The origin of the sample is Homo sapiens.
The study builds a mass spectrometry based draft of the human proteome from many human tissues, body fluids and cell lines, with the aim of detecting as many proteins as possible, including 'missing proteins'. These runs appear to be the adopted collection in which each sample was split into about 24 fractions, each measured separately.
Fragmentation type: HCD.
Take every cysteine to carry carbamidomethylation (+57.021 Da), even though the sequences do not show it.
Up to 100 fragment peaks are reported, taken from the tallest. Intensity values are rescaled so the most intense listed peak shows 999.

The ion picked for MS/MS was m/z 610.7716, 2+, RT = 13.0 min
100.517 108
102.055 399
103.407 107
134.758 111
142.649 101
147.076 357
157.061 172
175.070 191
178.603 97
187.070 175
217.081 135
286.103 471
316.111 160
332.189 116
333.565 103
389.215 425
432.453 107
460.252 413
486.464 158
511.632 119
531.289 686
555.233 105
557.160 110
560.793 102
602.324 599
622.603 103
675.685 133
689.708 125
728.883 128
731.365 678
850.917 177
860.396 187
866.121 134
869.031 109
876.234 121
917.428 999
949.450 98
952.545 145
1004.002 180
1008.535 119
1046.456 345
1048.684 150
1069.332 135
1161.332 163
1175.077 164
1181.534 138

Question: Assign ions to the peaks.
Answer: 332.189 is y4, 389.215 is y5, 460.252 is y6, 531.289 is y7, 602.324 is y8, 731.365 is y9, 860.396 is y10, 917.428 is y11, 1046.456 is y12, 175.070 is b2, 157.061 is b2-H2O, 286.103 is b3-H2O, 147.076 is a2, 187.070 is int(EG), 217.081 is int(SE), 316.111 is int(EGE), 102.055 is imm. E

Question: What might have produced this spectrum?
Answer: SSEGEEAAAGGGAK
Match probability: 99%

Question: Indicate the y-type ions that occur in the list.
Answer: y4, y5, y6, y7, y8, y9, y10, y11 and y12.

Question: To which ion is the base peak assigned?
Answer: The peak at m/z 917.428 comes from y11, that is, the last 11 residues (GEEAAAGGGAK), charge 1+.

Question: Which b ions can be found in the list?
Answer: b2.

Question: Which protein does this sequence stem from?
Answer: Ceramide synthase 2 (CERS2, Q96G23), residues 348 to 361.